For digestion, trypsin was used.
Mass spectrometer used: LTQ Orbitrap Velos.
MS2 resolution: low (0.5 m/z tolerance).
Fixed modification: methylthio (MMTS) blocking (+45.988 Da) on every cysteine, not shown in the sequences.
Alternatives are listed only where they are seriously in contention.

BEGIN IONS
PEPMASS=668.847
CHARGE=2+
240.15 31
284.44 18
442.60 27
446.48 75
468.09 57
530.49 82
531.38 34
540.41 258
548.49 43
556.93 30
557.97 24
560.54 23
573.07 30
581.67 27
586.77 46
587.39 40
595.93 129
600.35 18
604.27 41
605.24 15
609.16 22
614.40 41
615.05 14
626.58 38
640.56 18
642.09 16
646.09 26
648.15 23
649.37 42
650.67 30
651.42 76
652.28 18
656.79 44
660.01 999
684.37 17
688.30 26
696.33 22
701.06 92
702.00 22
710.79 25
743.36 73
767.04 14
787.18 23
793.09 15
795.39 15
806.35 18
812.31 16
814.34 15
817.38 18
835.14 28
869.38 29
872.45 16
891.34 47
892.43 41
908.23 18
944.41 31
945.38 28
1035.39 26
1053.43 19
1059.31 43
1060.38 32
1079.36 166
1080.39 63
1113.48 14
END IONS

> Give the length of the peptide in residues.
Residue count: 12.

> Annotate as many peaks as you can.
y4 = 468.09, y10 = 1079.36, y10++ = 540.41, b8 = 869.38, b2-H2O = 240.15, precursor-H2O++ = 660.01, y10 M+1 = 1080.39

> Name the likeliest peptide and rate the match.
EKPGLQTDALHQ
Probability: 0.99

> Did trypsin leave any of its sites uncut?
No.

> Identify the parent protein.
Succinate dehydrogenase [ubiquinone] iron-sulfur subunit, mitochondrial (BEMITA_LOCUS572, A0A9P0EVT8), residues 276 to 287.

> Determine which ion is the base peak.
The identity of the m/z 660.01 peak is precursor-H2O++: the whole peptide after loss of water.